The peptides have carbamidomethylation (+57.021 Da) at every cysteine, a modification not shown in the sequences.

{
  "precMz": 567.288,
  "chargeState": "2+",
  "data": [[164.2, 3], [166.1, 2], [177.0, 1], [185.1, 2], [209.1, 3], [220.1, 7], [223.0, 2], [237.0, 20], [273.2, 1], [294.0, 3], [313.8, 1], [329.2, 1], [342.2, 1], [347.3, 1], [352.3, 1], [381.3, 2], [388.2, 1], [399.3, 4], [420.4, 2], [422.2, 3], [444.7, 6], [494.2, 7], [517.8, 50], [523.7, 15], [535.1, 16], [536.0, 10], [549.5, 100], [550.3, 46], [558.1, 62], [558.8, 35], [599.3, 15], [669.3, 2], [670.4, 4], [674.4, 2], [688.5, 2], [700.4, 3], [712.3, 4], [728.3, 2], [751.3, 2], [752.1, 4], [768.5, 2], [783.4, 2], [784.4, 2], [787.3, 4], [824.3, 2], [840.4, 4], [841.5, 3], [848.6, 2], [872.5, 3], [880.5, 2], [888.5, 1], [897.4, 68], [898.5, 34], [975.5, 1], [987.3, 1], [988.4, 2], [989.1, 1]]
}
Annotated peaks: [(399.3, "y3 +HDK"), (599.3, "y5 +GE(me)"), (712.3, "y6 +L"), (840.4, "y8 +GA"), (897.4, "y9 +G"), (517.8, "y10 2+ +H"), (237.0, "b2 +VH"), (294.0, "b3 +G"), (422.2, "b5 +GA"), (535.1, "b6 +L"), (872.5, "b9 +GE(me)H"), (220.1, "b2-NH3"), (209.1, "a2"), (558.1, "parent-H2O 2+"), (841.5, "y8 M+1"), (898.5, "y9 M+1")]
Proposed peptide: VHGGALGE(me)HDK [high]
Formula: C48H76N16O16
Matched intensity: 51%
Cleavages seen: 7 of 10
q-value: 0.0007
Species: Homo sapiens
Observed mass: 1132.561 Da

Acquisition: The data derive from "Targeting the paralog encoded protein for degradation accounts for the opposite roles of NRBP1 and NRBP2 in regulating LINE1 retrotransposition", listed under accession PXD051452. The specimen is from Homo sapiens. Conditions of this sample: strain: MCF-7; material: cells; extract: immunoprecipitate, in-gel trypsin digest. The enzyme used for digestion was trypsin. Fragments were measured at unit resolution, so match them within 0.5 m/z.